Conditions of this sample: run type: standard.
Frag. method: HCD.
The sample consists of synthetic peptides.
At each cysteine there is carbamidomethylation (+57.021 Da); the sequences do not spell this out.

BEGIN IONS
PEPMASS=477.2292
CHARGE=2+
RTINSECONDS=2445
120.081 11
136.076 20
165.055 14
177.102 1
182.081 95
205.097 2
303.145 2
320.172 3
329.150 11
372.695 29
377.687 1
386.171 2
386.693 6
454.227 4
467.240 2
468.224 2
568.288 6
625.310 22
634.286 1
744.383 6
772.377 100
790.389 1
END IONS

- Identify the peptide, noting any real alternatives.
  YRFTGFY [99%]

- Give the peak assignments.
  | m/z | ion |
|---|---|
| 182.081 | y1 |
| 329.150 | y2 |
| 386.171 | y3 |
| 634.286 | y5 |
| 790.389 | y6 |
| 320.172 | b2 |
| 467.240 | b3 |
| 568.288 | b4 |
| 625.310 | b5 |
| 772.377 | b6 |
| 386.693 | b6²⁺ |
| 303.145 | b2-NH3 |
| 377.687 | b6-H2O²⁺ |
| 744.383 | a6 |
| 468.224 | parent-H2O²⁺ |
| 177.102 | internal GF-CO |
| 205.097 | internal GF |
| 120.081 | F immonium |
| 136.076 | Y immonium |

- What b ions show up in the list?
  b2, b3, b4, b5 and b6.

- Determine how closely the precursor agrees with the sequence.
  Calculated m/z: 477.2294; error: -0.5 ppm.